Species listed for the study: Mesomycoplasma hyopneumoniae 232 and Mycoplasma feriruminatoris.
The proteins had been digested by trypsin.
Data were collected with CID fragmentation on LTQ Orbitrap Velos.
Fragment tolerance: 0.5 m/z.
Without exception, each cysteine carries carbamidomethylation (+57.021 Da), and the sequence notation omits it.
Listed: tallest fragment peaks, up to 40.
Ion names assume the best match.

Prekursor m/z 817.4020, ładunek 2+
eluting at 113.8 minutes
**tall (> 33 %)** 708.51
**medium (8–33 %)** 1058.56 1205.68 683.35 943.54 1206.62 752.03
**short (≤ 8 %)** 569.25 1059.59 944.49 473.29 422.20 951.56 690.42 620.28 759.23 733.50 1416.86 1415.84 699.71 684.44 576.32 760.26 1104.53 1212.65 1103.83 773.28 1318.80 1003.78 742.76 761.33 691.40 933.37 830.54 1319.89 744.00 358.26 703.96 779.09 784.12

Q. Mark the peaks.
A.
y4	422.20
y5	569.25
y6	683.35
y8	943.54
y9	1058.56
y10	1205.68
y12	1415.84
y12++	708.51
y13++	752.03
b5	576.32
b8	951.56
b10	1212.65
y6 M+1	684.44
y8 M+1	944.49
y9 M+1	1059.59
y10 M+1	1206.62
y12 M+1	1416.86

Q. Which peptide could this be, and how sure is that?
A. MSPLFDFLNFSTSK
Reliability: 99%

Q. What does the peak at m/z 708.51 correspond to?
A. Peak at m/z 708.51, assigned y12++: the last 12 residues (PLFDFLNFSTSK), charge 2+.